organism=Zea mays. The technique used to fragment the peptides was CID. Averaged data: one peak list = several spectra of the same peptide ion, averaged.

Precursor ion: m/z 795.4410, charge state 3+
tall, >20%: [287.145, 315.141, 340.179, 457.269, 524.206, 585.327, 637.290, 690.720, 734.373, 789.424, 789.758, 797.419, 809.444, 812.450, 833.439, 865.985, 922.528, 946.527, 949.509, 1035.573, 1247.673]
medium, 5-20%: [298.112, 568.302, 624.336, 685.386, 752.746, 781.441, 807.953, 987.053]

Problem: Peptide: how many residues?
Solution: 21 residues long.

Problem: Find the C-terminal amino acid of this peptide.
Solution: K, lysine.

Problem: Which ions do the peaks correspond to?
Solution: [(457.269, "y4"), (585.327, "y5"), (812.450, "y7"), (949.509, "y8"), (1247.673, "y11"), (624.336, "y11(2+)"), (809.444, "y15(2+)"), (865.985, "y16(2+)"), (922.528, "y17(2+)"), (987.053, "y18(2+)"), (1035.573, "y19(2+)"), (690.720, "y19(3+)"), (752.746, "y20(3+)"), (315.141, "b2"), (568.302, "y5-NH3"), (298.112, "b2-NH3"), (524.206, "b4-NH3"), (637.290, "b5-NH3"), (287.145, "a2"), (789.424, "prec-H2O(3+)"), (789.758, "prec-NH3(3+)"), (340.179, "PEL internal")]

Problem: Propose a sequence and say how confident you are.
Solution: QWPELIGSLLANIHQVQPNVK [near certain]